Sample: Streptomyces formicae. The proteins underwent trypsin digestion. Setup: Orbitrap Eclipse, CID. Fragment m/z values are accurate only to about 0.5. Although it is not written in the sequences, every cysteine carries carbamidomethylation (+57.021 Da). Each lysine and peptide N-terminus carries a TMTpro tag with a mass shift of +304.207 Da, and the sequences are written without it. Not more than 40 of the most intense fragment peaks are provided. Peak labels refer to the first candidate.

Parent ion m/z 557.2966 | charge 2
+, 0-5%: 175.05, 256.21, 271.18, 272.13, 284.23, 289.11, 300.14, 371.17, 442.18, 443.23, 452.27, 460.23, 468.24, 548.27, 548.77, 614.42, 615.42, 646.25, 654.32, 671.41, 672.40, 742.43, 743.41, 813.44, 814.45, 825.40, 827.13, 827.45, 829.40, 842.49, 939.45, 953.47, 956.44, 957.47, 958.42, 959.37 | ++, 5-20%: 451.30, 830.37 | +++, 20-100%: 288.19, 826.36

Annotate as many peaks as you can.
| m/z | ion |
|---|---|
| 175.05 | y(1) +R |
| 288.19 | y(2) +I |
| 460.23 | y(4) +GD |
| 646.25 | y(6) +GE |
| 468.24 | b(1) +Y |
| 654.32 | b(3) +GE |
| 826.36 | b(5) +GD |
| 939.45 | b(6) +I |
| 271.18 | y(2)-NH3 |
| 442.18 | y(4)-H2O |
| 548.27 | parent-H2O++ |

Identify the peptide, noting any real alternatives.
1. YGEGDIR - probable, 95%

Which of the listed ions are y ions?
y1, y2, y4 and y6.